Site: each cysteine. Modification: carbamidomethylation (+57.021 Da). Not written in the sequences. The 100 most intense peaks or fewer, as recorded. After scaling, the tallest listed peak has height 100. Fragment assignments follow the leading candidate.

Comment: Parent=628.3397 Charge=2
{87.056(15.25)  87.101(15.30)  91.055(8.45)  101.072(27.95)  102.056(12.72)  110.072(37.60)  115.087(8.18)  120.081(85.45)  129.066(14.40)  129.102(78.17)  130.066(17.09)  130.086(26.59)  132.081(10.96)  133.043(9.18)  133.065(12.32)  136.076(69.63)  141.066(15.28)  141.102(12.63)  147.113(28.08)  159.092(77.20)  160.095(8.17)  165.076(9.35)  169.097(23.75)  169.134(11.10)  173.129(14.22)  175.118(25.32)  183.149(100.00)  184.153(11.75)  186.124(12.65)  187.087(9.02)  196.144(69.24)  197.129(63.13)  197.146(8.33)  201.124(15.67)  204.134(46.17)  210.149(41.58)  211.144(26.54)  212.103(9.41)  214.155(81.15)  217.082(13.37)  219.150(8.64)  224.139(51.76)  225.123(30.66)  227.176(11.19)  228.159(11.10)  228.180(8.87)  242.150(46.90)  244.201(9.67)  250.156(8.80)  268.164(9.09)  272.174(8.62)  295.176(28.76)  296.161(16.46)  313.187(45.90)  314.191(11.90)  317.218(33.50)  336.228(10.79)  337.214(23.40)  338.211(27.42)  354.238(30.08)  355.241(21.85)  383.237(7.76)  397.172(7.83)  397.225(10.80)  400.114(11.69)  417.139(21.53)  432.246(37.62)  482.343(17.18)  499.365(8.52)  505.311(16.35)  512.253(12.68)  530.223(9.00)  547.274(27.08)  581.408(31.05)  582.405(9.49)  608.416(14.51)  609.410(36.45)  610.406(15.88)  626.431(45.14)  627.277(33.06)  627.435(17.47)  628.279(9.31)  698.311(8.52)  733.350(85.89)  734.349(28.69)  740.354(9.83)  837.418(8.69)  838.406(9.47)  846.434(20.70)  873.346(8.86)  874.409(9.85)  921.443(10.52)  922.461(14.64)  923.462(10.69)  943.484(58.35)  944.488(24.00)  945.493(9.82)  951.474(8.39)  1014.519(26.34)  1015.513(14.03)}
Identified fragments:
147.11	y1
204.13	y2
317.22	y3
432.25	y4
547.27	y5
733.35	y6
846.43	y7
943.48	y8
1014.52	y9
242.15	b2
313.19	b3
129.10	y1-18
130.09	y1-17
186.12	y2-18
224.14	b2-18
225.12	b2-17
295.18	b3-18
296.16	b3-17
505.31	b5-18
921.44	b8-18
101.07	a1
214.16	a2
397.23	int. PIW
417.14	int. WDD
512.25	int. PIWD
530.22	int. IWDD
627.28	int. PIWDD
159.09	immonium W
160.10	immonium W iso1
314.19	b3 iso1
628.28	int. PIWDD iso1
734.35	y6 iso1
944.49	y8 iso1
945.49	y8 iso2
Peptide call: QLAPIWDDLGK (high, 99%)
PTMs: none
Calculated mass: 1254.6608 Da
Precursor mass error: +3.2 ppm
Organism: Elysia crispata
Precursor neutral mass: 1254.665 Da

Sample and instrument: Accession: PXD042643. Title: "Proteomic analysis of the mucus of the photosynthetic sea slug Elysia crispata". Organism(s): Elysia crispata. Digestion protease: trypsin. The fragmentation method was HCD, and the measurements were made on Q Exactive.